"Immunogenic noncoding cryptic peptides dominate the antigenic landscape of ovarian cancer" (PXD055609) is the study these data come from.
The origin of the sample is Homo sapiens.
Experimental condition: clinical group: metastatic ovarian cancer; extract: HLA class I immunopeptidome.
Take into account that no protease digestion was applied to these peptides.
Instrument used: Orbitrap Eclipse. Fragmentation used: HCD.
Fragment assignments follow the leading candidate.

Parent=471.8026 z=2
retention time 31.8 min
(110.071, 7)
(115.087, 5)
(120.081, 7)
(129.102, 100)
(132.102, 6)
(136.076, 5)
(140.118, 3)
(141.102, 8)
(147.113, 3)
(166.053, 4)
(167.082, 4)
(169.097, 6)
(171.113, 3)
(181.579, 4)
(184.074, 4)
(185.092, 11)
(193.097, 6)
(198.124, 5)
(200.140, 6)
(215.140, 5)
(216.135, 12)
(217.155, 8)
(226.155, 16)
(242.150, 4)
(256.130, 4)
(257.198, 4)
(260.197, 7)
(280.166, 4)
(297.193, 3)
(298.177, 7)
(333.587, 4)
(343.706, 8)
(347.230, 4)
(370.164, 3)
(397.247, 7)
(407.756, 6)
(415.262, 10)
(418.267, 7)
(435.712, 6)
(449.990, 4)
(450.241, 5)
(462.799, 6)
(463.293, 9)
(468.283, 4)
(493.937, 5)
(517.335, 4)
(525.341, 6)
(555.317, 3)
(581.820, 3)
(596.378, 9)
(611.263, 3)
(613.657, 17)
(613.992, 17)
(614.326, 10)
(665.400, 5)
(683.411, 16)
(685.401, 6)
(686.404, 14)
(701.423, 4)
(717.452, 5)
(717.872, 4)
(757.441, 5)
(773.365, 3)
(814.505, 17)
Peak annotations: y1 +L = 132.10, y2 +K = 260.20, y3 +S = 347.23, y4 +A = 418.27, y5 +V = 517.34, y7 +SL = 717.45, y8 +P = 814.51, y8(2+) = 407.76, b2 +KP = 226.16, b5 +SLV = 525.34, b6 +A = 596.38, b7 +S = 683.41, b7-H2O = 665.40, b8-H2O(2+) = 397.25, precursor-H2O(2+) = 462.80, precursor-NH3(2+) = 463.29, PSL-H2O internal = 280.17, PSL internal = 298.18, PSLVA internal = 468.28, PSLVAS internal = 555.32
Rank 1: KPSLVASKL
Confidence: very strong
Modified residues: none
Share of listed intensity explained: 29%
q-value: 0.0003
Source protein: cAMP-regulated phosphoprotein 19 (ARPP19, P56211)
Organism: Homo sapiens
Precursor neutral mass: 941.591 Da